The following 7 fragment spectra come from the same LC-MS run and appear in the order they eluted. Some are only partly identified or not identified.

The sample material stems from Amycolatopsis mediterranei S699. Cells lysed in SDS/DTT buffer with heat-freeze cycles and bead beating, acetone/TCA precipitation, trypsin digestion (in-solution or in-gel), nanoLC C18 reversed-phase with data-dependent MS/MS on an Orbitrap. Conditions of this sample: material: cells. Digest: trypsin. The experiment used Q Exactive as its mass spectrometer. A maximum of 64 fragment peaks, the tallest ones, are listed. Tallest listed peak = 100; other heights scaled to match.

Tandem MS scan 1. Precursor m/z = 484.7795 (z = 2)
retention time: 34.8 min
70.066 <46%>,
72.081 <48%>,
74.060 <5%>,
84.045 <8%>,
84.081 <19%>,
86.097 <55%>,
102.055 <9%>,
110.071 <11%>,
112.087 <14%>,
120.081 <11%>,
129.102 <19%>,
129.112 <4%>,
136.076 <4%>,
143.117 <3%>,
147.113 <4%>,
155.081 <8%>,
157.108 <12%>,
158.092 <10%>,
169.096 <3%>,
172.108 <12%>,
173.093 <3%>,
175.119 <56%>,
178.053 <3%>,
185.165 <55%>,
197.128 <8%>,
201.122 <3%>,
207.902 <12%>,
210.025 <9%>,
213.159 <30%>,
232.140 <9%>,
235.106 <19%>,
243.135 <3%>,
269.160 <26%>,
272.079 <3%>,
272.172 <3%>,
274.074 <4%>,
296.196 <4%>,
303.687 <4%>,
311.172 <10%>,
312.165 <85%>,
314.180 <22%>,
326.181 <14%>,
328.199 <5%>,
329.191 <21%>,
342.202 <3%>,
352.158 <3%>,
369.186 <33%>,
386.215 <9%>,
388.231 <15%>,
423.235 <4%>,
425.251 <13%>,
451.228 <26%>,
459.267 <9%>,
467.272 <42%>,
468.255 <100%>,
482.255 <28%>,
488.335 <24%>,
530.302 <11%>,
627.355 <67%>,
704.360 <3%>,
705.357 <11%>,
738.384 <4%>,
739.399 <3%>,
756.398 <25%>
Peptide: VIEPAAGVGR (almost certain)
Fragment ions:
ion	m/z
y1	175.119
y2	232.140
y4	388.231
y5	459.267
y6	530.302
y7	627.355
y7++	314.180
y8	756.398
b2	213.159
b3	342.202
y1-H2O	157.108
y1-NH3	158.092
y8-H2O	738.384
a2	185.165
int. PA	169.096
int. IE	243.135
P immonium	70.066
V immonium	72.081
E-H2O immonium	84.045
L/I immonium	86.097
E immonium	102.055
R-NH3 immonium	112.087
R immonium	129.112

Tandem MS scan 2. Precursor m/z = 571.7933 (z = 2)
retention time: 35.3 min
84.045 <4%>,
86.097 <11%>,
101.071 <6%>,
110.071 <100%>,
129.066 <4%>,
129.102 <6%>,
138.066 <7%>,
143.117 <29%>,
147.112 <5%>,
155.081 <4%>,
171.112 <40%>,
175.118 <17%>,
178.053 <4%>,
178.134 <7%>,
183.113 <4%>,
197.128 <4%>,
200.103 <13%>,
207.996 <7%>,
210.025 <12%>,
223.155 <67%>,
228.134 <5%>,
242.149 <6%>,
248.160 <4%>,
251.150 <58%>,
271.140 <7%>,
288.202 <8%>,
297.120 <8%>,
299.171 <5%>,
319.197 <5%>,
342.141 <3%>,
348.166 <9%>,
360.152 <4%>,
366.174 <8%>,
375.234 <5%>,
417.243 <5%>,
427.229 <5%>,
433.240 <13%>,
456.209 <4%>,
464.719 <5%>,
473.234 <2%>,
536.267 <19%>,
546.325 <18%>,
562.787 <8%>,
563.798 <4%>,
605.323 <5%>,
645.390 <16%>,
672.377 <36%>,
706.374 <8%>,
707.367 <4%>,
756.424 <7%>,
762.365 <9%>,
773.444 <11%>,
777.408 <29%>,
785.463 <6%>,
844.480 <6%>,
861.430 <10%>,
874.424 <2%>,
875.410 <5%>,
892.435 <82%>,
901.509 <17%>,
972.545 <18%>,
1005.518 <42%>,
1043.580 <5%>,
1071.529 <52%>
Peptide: HLDATTELSR (almost certain)
Fragment ions:
ion	m/z
y1	175.118
y3	375.234
y5	605.323
y6	706.374
y7	777.408
y8	892.435
y9	1005.518
b2	251.150
b3	366.174
y8-H2O	874.424
y8-NH3	875.410
b3-H2O	348.166
a2	223.155
parent-H2O++	562.787
E-H2O immonium	84.045
L/I immonium	86.097
H immonium	110.071

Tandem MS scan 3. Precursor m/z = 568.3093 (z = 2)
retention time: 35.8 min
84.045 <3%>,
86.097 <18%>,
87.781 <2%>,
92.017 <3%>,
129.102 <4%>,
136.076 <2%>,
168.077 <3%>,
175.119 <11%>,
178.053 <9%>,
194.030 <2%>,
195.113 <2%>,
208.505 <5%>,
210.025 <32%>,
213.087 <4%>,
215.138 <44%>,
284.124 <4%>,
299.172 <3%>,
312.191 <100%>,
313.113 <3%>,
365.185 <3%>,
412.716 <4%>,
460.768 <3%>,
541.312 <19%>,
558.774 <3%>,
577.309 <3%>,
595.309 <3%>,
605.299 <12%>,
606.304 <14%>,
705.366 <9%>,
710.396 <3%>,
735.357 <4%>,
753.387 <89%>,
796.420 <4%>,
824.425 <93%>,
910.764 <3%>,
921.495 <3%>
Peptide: RPSSIPDAPPV (more likely than not)
Fragment ions:
ion	m/z
y2	215.138
y3	312.191
y6	595.309
b5	541.312
b7	753.387
b8	824.425
b8++	412.716
int. PP	195.113
int. PD	213.087
int. PDA	284.124
L/I immonium	86.097

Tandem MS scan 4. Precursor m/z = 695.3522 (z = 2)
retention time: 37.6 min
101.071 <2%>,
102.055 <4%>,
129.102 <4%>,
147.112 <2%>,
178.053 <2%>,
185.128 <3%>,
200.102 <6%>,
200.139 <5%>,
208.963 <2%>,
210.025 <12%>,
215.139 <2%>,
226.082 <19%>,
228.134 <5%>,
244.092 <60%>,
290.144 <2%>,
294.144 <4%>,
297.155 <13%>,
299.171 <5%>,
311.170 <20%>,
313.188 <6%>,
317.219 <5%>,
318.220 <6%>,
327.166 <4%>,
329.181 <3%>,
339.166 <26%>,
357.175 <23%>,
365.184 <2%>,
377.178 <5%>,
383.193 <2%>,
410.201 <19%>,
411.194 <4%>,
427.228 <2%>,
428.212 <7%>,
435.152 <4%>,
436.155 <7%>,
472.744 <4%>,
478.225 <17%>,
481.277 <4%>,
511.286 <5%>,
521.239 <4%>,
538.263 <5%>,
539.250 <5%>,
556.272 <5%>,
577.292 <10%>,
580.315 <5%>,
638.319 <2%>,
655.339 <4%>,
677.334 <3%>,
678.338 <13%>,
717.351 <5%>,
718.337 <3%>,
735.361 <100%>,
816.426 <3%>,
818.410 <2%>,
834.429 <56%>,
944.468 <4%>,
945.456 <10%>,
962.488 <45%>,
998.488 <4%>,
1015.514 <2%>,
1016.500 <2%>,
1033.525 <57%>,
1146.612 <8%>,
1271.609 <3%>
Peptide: ENIAQVGTVTSRD (almost certain)
Fragment ions:
ion	m/z
y2	290.144
y3	377.178
y4	478.225
y5	577.292
y6	678.338
y7	735.361
y8	834.429
y9	962.488
y10	1033.525
y11	1146.612
b2	244.092
b3	357.175
b4	428.212
b5	556.272
b6	655.339
y7-H2O	717.351
y7-NH3	718.337
y8-H2O	816.426
y9-H2O	944.468
y9-NH3	945.456
y9-H2O++	472.744
y10-H2O	1015.514
y10-NH3	1016.500
b2-H2O	226.082
b3-H2O	339.166
b4-H2O	410.201
b5-H2O	538.263
b5-NH3	539.250
b6-NH3	638.319
a1	102.055
a3	329.181
int. IA	185.128
int. AQ	200.102
int. NI-CO	200.139
int. NI	228.134
int. NIA	299.171
int. IAQ	313.188
int. NIAQ	427.228
Q immonium	101.071

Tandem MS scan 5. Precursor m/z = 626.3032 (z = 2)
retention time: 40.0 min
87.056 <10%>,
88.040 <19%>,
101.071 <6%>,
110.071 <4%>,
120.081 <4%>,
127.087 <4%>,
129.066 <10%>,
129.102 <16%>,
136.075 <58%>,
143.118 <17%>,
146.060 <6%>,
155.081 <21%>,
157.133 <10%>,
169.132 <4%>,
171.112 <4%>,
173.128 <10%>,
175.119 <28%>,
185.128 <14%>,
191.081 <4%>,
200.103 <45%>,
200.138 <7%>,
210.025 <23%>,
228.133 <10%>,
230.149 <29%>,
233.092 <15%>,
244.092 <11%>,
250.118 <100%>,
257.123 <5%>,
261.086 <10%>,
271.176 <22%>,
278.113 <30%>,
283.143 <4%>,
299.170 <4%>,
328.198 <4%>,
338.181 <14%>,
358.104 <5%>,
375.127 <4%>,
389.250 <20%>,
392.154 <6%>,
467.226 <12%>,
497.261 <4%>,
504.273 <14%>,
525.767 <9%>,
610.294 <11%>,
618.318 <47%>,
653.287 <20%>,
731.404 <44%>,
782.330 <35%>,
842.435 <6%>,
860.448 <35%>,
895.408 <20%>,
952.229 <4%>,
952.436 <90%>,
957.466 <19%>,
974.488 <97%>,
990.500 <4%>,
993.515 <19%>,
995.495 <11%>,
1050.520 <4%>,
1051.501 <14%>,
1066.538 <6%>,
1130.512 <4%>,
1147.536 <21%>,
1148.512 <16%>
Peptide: AGAVGLEADEYR isolated at M+1 (almost certain)
Fragment ions:
ion	m/z
y1	175.119
y2	338.181
y3	467.226
y5	653.287
y6	782.330
y7	895.408
y8	952.436
y9	1051.501
b2	129.066
b3	200.103
b4	299.170
a2	101.071
a4	271.176
int. GAV	228.133
D immonium	88.040
Y immonium	136.075

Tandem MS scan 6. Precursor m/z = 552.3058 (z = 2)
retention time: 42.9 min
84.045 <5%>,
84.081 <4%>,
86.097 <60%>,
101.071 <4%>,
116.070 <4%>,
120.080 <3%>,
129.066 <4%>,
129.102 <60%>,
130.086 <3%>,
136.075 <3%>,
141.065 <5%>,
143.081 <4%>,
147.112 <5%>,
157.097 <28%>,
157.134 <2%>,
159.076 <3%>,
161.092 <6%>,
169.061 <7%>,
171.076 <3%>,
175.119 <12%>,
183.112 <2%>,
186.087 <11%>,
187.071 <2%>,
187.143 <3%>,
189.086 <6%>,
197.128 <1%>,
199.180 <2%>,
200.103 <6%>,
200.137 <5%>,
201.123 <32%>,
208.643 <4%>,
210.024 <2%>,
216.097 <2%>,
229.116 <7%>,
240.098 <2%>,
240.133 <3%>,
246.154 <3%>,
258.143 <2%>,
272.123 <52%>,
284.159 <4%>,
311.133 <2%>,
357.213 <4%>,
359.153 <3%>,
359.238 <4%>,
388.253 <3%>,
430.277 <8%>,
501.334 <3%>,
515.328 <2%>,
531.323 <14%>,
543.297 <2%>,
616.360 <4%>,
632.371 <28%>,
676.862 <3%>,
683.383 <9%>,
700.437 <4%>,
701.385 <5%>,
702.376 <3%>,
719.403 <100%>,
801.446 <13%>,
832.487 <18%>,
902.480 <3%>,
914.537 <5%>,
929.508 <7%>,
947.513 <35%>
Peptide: GVDISTTALAR (almost certain)
Fragment ions:
ion	m/z
y1	175.119
y2	246.154
y3	359.238
y4	430.277
y5	531.323
y6	632.371
y7	719.403
y8	832.487
y9	947.513
b2	157.097
b3	272.123
y7-NH3	702.376
a2	129.102
parent-H2O++	543.297
int. ST-CO	161.092
int. ST-H2O	171.076
int. IS-H2O	183.112
int. ST	189.086
int. IS	201.123
int. DI	229.116
int. TALA	357.213
L/I immonium	86.097

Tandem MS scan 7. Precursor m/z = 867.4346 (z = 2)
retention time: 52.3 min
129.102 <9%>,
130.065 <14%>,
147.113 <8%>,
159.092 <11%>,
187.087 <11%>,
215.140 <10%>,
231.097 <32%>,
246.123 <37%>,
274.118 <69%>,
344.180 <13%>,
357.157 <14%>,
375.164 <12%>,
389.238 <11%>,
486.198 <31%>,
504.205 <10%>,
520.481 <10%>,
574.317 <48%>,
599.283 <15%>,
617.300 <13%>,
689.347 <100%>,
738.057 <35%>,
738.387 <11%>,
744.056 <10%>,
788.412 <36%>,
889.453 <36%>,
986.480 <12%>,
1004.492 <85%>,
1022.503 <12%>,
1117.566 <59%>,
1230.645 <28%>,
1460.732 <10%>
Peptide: SWTELLDTVN[Deamidated]GQLEK (almost certain)
Fragment ions:
ion	m/z
y1	147.113
y3	389.238
y5	574.317
y6	689.347
y7	788.412
y8	889.453
y9	1004.492
y10	1117.566
y11	1230.645
y13	1460.732
b2	274.118
b3	375.164
b4	504.205
b5	617.300
y1-H2O	129.102
y9-H2O	986.480
b3-H2O	357.157
b4-H2O	486.198
b5-H2O	599.283
a2	246.123
int. TE	231.097
int. TEL	344.180
W immonium	159.092